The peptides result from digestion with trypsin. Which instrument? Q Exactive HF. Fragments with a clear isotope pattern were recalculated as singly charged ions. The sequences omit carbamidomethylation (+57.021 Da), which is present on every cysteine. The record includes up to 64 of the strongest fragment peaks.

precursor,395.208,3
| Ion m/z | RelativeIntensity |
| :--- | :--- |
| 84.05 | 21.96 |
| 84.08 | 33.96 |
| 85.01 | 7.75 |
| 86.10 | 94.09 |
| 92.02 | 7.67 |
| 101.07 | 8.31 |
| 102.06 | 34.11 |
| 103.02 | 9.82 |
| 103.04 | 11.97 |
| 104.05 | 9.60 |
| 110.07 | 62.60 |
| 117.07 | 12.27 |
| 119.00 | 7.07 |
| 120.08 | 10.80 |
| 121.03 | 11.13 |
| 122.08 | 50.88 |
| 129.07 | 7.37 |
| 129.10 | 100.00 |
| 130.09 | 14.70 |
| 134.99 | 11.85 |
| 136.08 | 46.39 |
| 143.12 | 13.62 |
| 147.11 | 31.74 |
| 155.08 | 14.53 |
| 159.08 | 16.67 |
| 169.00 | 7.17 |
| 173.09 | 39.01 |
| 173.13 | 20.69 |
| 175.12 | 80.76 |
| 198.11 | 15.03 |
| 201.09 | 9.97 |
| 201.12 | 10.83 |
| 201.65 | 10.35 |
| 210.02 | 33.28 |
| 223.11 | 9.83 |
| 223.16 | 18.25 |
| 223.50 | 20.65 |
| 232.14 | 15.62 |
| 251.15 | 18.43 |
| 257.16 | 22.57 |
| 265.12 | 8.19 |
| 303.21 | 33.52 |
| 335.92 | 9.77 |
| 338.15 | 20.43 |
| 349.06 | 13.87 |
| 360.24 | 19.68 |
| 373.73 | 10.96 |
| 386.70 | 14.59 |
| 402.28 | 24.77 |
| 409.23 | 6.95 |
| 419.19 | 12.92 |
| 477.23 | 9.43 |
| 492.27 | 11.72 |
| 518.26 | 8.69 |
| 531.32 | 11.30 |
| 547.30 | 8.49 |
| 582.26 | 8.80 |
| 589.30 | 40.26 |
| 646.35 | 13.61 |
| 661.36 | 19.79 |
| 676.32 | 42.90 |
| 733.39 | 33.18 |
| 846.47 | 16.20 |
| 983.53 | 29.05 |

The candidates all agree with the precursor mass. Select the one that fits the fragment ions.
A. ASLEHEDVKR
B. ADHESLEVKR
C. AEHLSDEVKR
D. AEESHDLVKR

Option: C; peptide: AEHLSDEVKR.

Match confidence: very high
Explained peaks: 84.05 -> immonium E-H2O | 84.08 -> immonium K-NH3 | 86.10 -> immonium L/I | 102.06 -> immonium E | 110.07 -> immonium H | 173.09 -> a2 | 175.12 -> y1 | 201.09 -> b2 | 201.65 -> y3^2 | 257.16 -> y4-H2O^2 | 303.21 -> y2 | 338.15 -> b3 | 402.28 -> y3 | 492.27 -> y8^2 | 531.32 -> y4 | 646.35 -> y5 | 733.39 -> y6 | 846.47 -> y7 | 983.53 -> y8